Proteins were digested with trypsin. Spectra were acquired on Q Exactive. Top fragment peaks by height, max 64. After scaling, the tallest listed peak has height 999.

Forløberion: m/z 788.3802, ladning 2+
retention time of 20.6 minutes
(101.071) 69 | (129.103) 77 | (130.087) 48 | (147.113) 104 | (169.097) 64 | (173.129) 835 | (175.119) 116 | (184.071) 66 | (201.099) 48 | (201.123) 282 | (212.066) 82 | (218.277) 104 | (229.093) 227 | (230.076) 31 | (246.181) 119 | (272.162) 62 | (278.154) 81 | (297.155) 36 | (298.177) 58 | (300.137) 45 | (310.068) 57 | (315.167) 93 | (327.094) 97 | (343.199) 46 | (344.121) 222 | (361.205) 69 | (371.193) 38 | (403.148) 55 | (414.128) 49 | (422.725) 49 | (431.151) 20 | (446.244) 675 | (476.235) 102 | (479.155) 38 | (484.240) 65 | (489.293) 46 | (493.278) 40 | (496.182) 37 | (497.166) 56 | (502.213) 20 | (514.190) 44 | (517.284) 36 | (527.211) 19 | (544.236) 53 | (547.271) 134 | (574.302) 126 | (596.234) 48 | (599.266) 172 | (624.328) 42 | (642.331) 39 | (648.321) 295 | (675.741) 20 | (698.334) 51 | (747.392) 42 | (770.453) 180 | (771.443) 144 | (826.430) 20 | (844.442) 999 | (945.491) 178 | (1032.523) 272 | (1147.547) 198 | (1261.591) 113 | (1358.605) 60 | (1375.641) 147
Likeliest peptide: TVNNDSTPVTADDVK
Posterior probability: 99%
Modified residues: none
Mass error: +2.2 ppm
Share of listed intensity explained: 68%
Bonds covered: 13 of 14
Neutral mass: 1574.746 Da
Labelled peaks:
* 844.442 = y8
* 173.129 = a2
* 648.321 = y6
* 201.123 = b2
* 1032.523 = y10
* 229.093 = internal-NN
* 344.121 = internal-NND
* 1147.547 = y11
* 945.491 = y9
* 599.266 = internal-PVTADD
* 1375.641 = y13
* 547.271 = y5
* 246.181 = y2
* 1261.591 = y12
* 147.113 = y1
* 476.235 = y4
* 315.167 = b3
* 129.103 = y1-H2O
* 361.205 = y3
* 484.240 = internal-PVTAD
* 272.162 = internal-VTA
* 1358.605 = y13-NH3
* 298.177 = internal-TPV
* 403.148 = internal-TADD
* 544.236 = b5
* 422.725 = y8^2
* 130.087 = y1-NH3
* 201.099 = internal-NN-CO
* 343.199 = y3-H2O
* 747.392 = y7
* 297.155 = b3-H2O
* 230.076 = internal-ND
* 826.430 = y8-H2O
* 431.151 = internal-NNDS
* 527.211 = b5-NH3